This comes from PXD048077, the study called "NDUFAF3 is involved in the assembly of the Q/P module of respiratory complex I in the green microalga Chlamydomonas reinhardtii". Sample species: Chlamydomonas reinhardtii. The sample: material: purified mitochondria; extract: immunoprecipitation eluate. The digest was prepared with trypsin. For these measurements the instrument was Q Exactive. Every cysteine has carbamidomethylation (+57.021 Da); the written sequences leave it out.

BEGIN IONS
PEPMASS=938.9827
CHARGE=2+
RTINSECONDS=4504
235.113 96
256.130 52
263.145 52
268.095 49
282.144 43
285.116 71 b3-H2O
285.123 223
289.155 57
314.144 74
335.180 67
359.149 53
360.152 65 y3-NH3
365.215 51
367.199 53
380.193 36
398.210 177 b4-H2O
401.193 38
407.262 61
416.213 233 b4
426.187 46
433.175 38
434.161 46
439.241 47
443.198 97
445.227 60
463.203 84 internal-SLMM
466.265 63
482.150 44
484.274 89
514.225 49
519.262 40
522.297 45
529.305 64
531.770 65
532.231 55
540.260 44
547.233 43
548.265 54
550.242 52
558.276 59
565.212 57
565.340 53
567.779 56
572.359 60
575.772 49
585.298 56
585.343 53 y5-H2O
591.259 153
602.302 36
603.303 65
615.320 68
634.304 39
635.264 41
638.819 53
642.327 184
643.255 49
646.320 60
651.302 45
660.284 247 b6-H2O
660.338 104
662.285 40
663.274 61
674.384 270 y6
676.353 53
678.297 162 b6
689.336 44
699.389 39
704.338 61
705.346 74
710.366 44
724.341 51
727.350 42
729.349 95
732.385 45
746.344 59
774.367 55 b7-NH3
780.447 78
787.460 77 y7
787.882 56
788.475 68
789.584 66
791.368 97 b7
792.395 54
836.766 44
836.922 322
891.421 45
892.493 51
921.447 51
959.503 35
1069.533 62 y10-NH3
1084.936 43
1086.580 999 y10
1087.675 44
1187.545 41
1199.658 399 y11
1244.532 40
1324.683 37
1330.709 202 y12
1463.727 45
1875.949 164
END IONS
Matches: {"SQSLMMLPSDLALLSDR": 0.90}
Calculated monoisotopic mass: 1875.9434 Da; Error: +4.0 ppm; Bonds covered: 6 of 16; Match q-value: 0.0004; Protein match: Cytochrome c peroxidase, mitochondrial (CHLRE_09g401886v5, A0A2K3DF40); Order not fixed by the main ion series: S1-L4, P8-D10, A12-R17